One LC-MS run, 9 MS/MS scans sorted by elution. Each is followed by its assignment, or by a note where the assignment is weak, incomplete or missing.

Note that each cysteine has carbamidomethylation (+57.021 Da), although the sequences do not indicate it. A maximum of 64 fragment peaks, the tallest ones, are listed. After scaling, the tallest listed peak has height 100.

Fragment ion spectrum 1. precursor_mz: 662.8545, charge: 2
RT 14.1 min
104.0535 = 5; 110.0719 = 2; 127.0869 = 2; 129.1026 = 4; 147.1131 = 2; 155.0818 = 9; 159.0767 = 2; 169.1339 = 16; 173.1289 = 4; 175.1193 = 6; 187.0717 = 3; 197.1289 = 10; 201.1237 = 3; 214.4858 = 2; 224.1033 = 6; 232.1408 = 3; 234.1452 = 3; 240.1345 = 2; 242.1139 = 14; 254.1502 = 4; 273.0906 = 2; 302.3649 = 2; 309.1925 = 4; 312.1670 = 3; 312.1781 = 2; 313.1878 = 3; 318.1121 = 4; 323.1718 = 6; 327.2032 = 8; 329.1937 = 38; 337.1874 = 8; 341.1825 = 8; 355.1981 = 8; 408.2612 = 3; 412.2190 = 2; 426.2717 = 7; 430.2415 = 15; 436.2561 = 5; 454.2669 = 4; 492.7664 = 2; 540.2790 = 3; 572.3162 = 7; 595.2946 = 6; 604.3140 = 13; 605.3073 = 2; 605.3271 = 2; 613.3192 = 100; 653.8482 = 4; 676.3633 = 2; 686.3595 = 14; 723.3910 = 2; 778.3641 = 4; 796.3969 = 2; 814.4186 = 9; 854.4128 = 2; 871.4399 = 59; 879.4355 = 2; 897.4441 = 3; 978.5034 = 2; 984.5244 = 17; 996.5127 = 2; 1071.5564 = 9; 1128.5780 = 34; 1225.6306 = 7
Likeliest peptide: none found

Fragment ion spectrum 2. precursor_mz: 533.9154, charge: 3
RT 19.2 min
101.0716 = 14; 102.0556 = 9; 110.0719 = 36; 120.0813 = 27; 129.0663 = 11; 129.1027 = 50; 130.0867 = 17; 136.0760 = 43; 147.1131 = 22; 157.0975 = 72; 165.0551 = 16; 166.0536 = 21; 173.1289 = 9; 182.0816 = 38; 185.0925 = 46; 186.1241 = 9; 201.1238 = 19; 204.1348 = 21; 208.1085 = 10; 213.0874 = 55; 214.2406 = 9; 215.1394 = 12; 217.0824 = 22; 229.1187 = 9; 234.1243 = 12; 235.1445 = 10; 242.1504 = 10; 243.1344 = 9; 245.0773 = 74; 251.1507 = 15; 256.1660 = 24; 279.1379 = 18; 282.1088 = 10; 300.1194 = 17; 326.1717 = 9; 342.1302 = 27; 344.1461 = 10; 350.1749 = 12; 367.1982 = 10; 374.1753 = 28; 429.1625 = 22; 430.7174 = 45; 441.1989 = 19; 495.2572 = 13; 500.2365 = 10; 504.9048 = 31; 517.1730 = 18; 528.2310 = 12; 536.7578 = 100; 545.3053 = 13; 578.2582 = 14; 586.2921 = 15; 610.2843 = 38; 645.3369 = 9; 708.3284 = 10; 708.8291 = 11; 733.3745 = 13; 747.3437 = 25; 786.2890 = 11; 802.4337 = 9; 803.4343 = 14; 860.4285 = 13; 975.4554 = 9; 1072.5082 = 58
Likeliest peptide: SPDEVPDLHDQYGK
Assignment confidence: 0.99
Mods: none | Chemical formula: C69H102N18O26 | Backbone bonds with an ion: 13 of 13
Ions assigned: y9++ (536.76), int. DE (245.08), a2 (157.10), y9 (1072.51), int. PD (213.09), y1-H2O (129.10), b2 (185.09), y7++ (430.72), immonium Y (136.08), y5 (610.28), immonium H (110.07), y13+++ (504.90), y6++ (374.18), int. PDE (342.13), y6 (747.34), b4 (429.16), y1 (147.11), int. DE-CO (217.08), y2 (204.13), int. PDEV (441.20), int. EV-CO (201.12), b3 (300.12), y1-NH3 (130.09), y10++ (586.29), int. LH (251.15), immonium Q (101.07), int. PDLHD (578.26), y7 (860.43), y4 (495.26), b5 (528.23), y3-NH3 (350.17), y12++ 13C (708.83), y3 (367.20), y12++ (708.33), b3-H2O (282.11), int. DEV (344.15), a5 (500.24), y8 (975.46), immonium E (102.06), y2-H2O (186.12), int. EV (229.12), int. EVP (326.17)

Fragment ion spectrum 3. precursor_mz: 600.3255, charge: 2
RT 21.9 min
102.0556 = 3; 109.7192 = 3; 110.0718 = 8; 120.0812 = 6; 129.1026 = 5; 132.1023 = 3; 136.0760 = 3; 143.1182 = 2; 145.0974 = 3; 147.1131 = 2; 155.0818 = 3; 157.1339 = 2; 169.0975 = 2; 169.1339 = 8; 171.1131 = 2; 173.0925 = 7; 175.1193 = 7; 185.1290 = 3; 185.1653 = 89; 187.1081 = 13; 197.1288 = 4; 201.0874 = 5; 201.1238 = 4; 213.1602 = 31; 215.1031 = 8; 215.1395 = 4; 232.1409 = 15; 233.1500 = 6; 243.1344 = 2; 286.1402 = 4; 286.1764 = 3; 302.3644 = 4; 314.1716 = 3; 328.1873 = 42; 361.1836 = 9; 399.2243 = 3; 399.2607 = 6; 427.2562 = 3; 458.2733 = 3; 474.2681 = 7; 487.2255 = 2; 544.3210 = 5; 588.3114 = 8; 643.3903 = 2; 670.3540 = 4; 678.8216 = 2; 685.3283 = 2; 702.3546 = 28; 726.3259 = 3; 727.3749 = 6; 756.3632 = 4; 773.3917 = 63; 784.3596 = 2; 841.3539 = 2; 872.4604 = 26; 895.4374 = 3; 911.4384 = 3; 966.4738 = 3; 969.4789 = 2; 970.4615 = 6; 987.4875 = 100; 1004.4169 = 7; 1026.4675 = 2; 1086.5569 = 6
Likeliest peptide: LVN(+0.98)VANNIEGR
Assignment confidence: 0.99
Mods: deamidation on N3 | Chemical formula: C50H86N16O18 | Backbone bonds with an ion: 10 of 10
Ions assigned: y9 (987.49), a2 (185.17), y7 (773.39), b3 (328.19), b2 (213.16), y6 (702.35), y8 (872.46), y2 (232.14), int. VN(+0.98)-CO (187.11), y3 (361.18), y5 (588.31), int. VN(+0.98) (215.10), y4 (474.27), y1 (175.12), y9-NH3 (970.46), y10 (1086.56), a4 (399.26), int. N(+0.98)VA (286.14), int. IE-CO (215.14), y7-NH3 (756.36), int. VN(+0.98)V (314.17), immonium E (102.06), b4 (427.26), y6-NH3 (685.33), int. IE (243.13), y9-H2O (969.48), int. VA (171.11), int. VA-CO (143.12)

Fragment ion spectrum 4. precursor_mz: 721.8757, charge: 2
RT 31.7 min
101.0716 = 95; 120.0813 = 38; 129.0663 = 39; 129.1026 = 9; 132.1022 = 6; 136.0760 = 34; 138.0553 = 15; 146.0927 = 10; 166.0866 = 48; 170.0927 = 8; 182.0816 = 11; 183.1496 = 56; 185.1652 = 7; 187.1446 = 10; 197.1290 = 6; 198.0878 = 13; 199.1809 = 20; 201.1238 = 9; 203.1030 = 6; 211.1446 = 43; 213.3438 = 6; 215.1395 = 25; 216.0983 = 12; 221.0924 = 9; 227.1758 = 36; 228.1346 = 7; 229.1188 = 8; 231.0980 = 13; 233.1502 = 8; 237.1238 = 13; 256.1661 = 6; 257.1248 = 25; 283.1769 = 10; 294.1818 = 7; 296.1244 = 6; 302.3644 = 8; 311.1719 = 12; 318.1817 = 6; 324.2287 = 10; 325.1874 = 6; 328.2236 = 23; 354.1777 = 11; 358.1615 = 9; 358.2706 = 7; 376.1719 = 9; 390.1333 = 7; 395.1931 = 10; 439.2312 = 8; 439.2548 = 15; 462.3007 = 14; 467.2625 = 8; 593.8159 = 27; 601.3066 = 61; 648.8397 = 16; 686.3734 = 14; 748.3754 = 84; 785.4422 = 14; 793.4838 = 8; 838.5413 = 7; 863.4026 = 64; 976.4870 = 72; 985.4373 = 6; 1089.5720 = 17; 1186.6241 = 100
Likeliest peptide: GAQPILDFPNTGGR
Assignment confidence: 0.99
Mods: none | Chemical formula: C63H99N19O20 | Backbone bonds with an ion: 7 of 13 | From protein: Lpg1974 family pore-forming outer membrane protein (O6C86_10850, A0AAP3HGA8)
Ions assigned: y11 (1186.62), a2 (101.07), y7 (748.38), y9 (976.49), y8 (863.40), y6 (601.31), int. PI-CO (183.15), int. PI (211.14), b2 (129.07), immonium F (120.08), int. IL (227.18), y11++ (593.82), b3 (257.12), int. IL-CO (199.18), y10 (1089.57), y12-H2O++ (648.84), int. PILD (439.25), int. NT-H2O (198.09), int. NT (216.10), b4 (354.18), int. PIL (324.23), int. LD-CO (201.12), int. LD (229.12), b5 (467.26)

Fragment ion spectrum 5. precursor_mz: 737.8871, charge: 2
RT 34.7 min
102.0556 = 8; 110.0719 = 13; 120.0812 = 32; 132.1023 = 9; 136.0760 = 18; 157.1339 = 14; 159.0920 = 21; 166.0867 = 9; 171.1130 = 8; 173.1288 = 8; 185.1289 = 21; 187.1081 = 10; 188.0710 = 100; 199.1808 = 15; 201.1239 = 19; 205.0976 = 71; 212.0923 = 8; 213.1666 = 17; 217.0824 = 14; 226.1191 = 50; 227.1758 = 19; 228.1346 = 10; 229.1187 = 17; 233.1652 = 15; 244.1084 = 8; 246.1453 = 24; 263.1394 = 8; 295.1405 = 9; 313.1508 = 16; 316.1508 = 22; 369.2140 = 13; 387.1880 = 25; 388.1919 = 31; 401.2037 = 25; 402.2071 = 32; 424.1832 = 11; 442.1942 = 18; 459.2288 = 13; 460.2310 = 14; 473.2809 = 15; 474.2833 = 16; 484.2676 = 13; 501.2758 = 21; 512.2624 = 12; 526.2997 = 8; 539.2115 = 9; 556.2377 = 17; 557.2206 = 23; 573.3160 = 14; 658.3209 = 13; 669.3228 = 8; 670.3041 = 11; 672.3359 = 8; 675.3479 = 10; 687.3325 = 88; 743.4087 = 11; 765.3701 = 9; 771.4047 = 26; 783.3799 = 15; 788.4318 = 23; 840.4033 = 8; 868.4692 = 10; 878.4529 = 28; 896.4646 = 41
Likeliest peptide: LLGNQYVPQSENL
Assignment confidence: 0.80
Ions assigned: y6 (687.33), b7-NH3 (771.40), y2 (246.15), b7 (788.43), b2 (227.18), int. PQSE (442.19), immonium Y (136.08), y2-NH3 (229.12), int. PQSEN (556.24), int. PQS (313.15), a2 (199.18), y6-NH3 (670.30), y2-H2O (228.13), y1 (132.10), int. PQS-H2O (295.14), b6-NH3 (672.34), immonium E (102.06), y6-H2O (669.32), b5 (526.30)

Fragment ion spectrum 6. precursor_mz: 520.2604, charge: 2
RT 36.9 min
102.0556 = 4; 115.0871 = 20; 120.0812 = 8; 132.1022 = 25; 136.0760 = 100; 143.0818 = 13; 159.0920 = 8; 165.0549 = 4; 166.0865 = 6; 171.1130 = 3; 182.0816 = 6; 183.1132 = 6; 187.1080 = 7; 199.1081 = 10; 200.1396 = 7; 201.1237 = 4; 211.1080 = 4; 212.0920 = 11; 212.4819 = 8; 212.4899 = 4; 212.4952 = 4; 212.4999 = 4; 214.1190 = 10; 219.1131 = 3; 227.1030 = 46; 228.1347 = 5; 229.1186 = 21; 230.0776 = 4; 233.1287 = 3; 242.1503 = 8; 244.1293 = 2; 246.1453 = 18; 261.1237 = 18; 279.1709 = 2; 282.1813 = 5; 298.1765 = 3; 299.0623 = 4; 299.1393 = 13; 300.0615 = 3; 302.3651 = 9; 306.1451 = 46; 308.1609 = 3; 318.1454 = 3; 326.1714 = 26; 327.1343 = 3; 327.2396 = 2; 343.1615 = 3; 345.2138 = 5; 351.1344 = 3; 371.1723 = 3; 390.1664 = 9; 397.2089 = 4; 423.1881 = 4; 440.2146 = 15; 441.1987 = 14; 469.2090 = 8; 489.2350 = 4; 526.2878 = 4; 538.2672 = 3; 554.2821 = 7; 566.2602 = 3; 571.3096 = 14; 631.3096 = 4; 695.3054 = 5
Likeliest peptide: AAYYPEVNL
Assignment confidence: 0.99
Mods: none | Chemical formula: C49H70N10O15 | Backbone bonds with an ion: 7 of 8
Ions assigned: immonium Y (136.08), int. PE (227.10), b3 (306.15), int. PEV (326.17), y1 (132.10), y2-NH3 (229.12), a2 (115.09), int. YP (261.12), y2 (246.15), int. PEVN (440.21), y5 (571.31), b2 (143.08), int. YY-CO (299.14), int. VN (214.12), int. PE-CO (199.11), int. YPE (390.17), b4 (469.21), y5-NH3 (554.28), y3 (345.21), y2-H2O (228.13), b6 (695.31), int. YPEV (489.24), immonium E (102.06), int. YY (327.13), int. EVN (343.16), b5 (566.26), int. YP-CO (233.13), int. PEV-H2O (308.16), a5 (538.27)

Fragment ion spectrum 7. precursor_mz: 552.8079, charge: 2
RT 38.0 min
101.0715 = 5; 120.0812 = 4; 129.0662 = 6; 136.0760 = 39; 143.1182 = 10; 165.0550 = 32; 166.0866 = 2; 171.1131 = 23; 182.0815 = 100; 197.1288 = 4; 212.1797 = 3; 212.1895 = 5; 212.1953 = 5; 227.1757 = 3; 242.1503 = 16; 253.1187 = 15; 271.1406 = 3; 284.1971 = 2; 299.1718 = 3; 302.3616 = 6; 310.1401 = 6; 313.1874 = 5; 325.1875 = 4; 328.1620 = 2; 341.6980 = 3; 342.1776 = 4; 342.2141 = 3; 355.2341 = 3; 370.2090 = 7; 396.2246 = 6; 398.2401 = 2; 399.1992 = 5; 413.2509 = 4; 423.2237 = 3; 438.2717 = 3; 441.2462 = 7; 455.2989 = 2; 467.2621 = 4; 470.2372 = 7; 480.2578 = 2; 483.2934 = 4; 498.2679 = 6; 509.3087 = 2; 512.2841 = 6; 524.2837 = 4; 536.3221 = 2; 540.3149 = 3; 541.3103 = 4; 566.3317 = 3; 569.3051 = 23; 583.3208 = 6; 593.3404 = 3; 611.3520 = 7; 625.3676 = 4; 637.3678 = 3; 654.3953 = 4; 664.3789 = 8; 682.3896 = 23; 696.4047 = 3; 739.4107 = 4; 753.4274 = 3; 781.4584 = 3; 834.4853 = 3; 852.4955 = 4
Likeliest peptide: VAAAGAGALLGAY
Assignment confidence: 0.99
Mods: none | Chemical formula: C50H81N13O15 | Backbone bonds with an ion: 11 of 12
Ions assigned: y1 (182.08), immonium Y (136.08), b9 (682.39), b2 (171.11), b8 (569.31), b3 (242.15), y2 (253.12), a2 (143.12), b6 (441.25), b5 (370.21), b7 (498.27), y3 (310.14), int. AG (129.07), b4 (313.19), int. AG-CO (101.07), a8 (541.31), b11 (852.50), a6 (413.25), a9 (654.40), y4 (423.22), int. GALL (355.23), int. AAAG (271.14), a5 (342.21), b11-H2O (834.49), int. LL (227.18), int. LLG (284.20), b7-H2O (480.26)

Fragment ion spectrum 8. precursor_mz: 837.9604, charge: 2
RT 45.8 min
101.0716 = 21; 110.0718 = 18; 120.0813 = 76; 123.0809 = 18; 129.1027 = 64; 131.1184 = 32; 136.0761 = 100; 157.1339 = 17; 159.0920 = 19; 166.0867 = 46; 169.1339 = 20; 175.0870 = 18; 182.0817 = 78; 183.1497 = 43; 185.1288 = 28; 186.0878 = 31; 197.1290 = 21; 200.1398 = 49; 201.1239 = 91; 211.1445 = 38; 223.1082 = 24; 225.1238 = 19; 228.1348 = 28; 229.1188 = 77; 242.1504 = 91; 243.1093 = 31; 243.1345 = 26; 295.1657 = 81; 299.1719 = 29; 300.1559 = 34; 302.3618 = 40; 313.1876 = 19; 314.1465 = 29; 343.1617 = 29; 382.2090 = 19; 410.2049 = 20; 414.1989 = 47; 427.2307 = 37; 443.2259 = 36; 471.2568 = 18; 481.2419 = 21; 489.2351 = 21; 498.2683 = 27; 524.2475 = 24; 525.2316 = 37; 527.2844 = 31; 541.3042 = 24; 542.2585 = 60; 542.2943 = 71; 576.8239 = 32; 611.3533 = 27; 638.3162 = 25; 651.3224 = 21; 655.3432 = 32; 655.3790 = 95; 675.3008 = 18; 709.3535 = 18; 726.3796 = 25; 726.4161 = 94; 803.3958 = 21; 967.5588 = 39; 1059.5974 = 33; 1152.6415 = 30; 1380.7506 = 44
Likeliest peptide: AKQDVLAIQNALDLY
Assignment confidence: 0.99
Mods: none | Chemical formula: C75H123N19O24 | Backbone bonds with an ion: 10 of 14
Ions assigned: immonium Y (136.08), b6 (655.38), b7 (726.42), y2 (295.17), y1 (182.08), b5 (542.29), b2 (200.14), int. NALD (414.20), b13 (1380.75), b9 (967.56), int. AIQN (427.23), b4 (443.23), int. ALD (300.16), b11++ (576.82), b11 (1152.64), int. QNA (314.15), int. QDV (343.16), int. NAL (299.17), b10++ (541.30), immonium Q (101.07), int. AIQ (313.19), int. KQDV (471.26)

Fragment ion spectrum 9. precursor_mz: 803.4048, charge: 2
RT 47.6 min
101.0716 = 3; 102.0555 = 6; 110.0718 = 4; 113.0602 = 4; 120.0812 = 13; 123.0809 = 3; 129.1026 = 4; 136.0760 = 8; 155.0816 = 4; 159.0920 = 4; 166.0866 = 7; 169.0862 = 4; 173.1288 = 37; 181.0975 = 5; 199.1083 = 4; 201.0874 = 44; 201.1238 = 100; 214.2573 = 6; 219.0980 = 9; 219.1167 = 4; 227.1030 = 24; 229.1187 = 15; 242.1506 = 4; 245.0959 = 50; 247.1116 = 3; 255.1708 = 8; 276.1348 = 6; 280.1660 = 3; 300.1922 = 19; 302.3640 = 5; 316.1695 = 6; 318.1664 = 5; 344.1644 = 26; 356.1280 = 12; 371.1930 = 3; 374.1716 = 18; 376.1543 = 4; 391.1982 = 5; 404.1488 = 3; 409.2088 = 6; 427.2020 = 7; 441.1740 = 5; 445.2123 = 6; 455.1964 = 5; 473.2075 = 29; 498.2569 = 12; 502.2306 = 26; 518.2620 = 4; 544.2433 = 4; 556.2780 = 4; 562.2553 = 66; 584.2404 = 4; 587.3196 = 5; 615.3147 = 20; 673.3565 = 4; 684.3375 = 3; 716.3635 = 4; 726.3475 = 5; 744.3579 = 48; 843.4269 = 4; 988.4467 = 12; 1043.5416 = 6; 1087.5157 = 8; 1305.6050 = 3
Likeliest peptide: SLVPEFQLEPM(+15.99)VEA isolated at M+1
Assignment confidence: 0.60
Ions assigned: b2 (201.12), y5 (562.26), int. PEFQLE (744.36), y2-H2O (201.09), a2 (173.13), int. EPM(+15.99)V (473.21), int. PEFQ (502.23), int. PM(+15.99)V (344.16), int. PEFQL (615.31), b3 (300.19), int. PEF (374.17), immonium F (120.08), y5-CH4SO (498.26), y2 (219.10), b9 (1043.54), immonium E (102.06), y3 (318.17), y5-H2O (544.24), b6 (673.36), int. EFQL (518.26), int. M(+15.99)VE (376.15), y11 (1305.61), int. QLE (371.19), immonium Q (101.07)

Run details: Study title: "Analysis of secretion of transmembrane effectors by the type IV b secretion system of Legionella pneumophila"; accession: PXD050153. The biological source of the sample is Legionella pneumophila. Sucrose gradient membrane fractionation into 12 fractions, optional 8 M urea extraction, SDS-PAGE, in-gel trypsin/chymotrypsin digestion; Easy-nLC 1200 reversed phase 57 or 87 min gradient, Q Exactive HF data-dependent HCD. Protease used: trypsin. Fragmentation was carried out by HCD.